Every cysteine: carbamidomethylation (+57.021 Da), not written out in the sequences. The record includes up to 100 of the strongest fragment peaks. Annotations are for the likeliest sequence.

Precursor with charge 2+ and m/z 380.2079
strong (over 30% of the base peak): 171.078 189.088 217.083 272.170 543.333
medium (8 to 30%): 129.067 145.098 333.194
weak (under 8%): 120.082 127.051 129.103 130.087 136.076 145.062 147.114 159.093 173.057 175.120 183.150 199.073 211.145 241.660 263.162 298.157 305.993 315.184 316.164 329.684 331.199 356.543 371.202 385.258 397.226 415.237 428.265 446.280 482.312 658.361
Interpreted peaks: 147.11 y1, 333.19 y2, 446.28 y3, 543.33 y4, 272.17 y4++, 658.36 y5, 329.68 y5++, 217.08 b2, 129.10 y1-H2O, 130.09 y1-NH3, 315.18 y2-H2O, 316.16 y2-NH3, 199.07 b2-H2O, 189.09 a2, 371.20 parent-H2O++, 183.15 internal PL-CO, 211.15 internal PL, 397.23 internal PLW, 159.09 Imm-W
Candidates:
1. TDPLWK: 0.99
Calculated monoisotopic mass: 758.3963 Da
Precursor mass error: +6.5 ppm
Explained intensity: 78%
Bonds covered: 5 of 5
Source protein: F-box/WD repeat-containing protein 11 (FBXW11, Q9UKB1)
Taxon: Homo sapiens
Order not shown by the fragments: none

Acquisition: Sample source (organism): Homo sapiens. The protease here was trypsin. The method of fragmentation was HCD.